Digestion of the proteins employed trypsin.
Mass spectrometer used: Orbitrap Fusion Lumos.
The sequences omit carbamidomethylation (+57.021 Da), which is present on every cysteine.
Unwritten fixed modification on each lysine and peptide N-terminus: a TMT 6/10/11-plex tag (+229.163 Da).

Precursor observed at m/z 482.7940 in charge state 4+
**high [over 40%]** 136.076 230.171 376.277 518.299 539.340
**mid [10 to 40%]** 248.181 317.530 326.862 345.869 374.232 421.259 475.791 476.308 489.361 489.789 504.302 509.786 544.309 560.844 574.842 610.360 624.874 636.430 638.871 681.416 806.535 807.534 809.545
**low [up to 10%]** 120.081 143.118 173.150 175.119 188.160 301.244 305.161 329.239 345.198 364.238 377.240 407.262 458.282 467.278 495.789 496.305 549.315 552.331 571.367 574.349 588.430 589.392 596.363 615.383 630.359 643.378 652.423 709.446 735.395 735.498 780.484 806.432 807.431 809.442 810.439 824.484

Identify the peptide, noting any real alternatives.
{"DLLRNHGIAGLYK": "99%"}

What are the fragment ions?
imm. Y (136.076); cleaved tag (230.171); b6+++ (326.862); b1 (345.198); b7+++ (345.869); b4++ (364.238); y1 (376.277); b5++ (421.259); b2 (458.282); b6++ (489.789); b7-NH3++ (509.786); b7++ (518.299); y2 (539.340); b3 (571.367); b8++ (574.842); b9++ (610.360); b10-NH3++ (630.359); b10++ (638.871); y3 (652.423); y4 (709.446); y5 (780.484); b5-NH3 (824.484)

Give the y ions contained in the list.
y1, y2, y3, y4 and y5.